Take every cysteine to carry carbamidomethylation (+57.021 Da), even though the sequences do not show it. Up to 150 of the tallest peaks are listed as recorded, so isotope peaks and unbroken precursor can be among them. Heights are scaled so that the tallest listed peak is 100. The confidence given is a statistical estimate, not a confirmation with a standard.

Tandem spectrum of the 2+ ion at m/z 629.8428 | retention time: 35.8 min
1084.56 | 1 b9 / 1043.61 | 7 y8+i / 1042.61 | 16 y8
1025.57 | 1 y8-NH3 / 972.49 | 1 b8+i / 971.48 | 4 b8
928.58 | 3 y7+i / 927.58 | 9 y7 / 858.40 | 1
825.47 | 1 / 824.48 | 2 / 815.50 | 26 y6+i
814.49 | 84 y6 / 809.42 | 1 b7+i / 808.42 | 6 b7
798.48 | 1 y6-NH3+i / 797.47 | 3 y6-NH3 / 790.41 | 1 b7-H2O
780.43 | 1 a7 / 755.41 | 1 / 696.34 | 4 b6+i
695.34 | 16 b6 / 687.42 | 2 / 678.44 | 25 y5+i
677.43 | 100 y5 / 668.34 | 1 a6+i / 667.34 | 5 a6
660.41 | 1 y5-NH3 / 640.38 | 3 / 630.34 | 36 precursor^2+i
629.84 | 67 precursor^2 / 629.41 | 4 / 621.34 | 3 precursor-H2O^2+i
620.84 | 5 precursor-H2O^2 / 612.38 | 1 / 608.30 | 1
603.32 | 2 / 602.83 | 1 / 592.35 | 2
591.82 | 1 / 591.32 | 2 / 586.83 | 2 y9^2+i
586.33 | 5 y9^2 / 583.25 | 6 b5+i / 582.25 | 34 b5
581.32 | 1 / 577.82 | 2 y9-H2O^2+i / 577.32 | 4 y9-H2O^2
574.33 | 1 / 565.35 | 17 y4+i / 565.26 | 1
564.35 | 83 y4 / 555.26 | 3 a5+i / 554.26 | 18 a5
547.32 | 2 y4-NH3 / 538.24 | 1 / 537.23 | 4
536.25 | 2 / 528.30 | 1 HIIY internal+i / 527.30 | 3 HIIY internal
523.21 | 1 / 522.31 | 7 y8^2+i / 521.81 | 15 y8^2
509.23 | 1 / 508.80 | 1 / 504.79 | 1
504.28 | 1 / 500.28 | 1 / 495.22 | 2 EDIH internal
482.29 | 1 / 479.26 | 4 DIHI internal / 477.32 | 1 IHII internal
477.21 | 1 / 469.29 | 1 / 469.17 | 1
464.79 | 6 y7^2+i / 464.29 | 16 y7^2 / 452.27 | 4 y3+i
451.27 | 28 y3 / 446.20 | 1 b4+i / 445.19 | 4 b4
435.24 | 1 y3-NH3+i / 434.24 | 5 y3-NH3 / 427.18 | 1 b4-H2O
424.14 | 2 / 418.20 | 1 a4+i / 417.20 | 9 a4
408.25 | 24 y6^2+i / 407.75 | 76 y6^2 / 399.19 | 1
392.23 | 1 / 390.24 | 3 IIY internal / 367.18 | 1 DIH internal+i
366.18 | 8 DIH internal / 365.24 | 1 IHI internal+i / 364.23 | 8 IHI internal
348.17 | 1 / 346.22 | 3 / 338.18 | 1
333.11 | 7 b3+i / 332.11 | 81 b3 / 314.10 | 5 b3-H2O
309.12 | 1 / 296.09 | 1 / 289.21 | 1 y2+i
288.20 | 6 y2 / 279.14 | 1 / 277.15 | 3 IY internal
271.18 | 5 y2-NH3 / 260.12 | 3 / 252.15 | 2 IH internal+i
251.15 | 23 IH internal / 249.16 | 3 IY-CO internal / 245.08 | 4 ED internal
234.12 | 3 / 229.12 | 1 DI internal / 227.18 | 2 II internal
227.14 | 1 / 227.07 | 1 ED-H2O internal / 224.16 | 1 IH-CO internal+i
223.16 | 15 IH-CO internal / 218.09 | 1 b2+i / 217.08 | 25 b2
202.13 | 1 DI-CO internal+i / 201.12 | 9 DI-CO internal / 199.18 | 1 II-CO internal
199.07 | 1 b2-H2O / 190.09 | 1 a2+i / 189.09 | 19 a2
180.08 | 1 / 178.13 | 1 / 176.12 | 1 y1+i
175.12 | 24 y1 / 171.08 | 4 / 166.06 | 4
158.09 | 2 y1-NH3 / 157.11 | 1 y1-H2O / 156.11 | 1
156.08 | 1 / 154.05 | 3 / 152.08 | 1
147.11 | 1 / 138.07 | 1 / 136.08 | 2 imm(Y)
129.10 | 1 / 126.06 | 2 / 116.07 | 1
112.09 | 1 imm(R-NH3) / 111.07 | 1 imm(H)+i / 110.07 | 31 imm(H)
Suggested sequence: SEDIHIIYIR - 0.99
Mods: none | Chemical formula: C57H91N15O17 | Monoisotopic mass: 1257.6717 Da | Error: -0.5 ppm | Intensity explained: 93%

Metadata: Sample conditions: run type: standard. Peptides were fragmented with HCD. The peptides are synthetic standards.